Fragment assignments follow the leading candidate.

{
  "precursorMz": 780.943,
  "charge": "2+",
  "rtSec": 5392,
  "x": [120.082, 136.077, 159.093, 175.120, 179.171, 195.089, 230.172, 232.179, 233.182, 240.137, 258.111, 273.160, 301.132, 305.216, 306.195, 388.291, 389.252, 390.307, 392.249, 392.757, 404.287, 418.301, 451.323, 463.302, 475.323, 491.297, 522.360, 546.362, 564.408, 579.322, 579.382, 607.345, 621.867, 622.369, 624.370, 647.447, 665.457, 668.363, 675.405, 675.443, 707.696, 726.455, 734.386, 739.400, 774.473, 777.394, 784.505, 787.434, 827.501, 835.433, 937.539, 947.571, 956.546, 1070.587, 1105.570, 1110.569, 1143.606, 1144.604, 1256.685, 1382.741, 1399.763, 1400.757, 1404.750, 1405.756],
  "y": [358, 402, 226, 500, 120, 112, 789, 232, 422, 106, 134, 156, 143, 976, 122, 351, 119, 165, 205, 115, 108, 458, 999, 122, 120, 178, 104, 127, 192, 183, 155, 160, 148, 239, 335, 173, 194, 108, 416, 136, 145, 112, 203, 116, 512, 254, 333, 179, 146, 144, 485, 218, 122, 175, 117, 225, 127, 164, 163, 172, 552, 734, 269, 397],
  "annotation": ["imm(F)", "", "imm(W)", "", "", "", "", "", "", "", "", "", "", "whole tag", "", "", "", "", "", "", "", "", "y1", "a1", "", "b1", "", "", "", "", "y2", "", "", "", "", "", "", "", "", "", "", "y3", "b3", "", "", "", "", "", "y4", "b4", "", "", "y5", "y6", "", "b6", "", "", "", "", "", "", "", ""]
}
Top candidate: (+304.21)-WNETFQK(+304.21)
Confidence: 99%
Runners-up: n/a
Modified residues: a TMTpro tag on the N-terminus and a TMTpro tag on K7; Elemental formula: C60[13C]14H111N13[15N]4O19; Theoretical neutral mass: 1559.8593 Da; Backbone bonds with an ion: 6 of 6; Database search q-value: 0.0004; Taxon: Mus musculus; Stretches of unproven order: none

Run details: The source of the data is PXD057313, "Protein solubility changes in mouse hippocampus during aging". Sample source (organism): Mus musculus. Conditions of this sample: run type: fraction series; material: hippocampus; fraction: 7. Proteins were subjected to digestion with trypsin. Mass spectrometer Orbitrap Exploris 480, fragmentation HCD.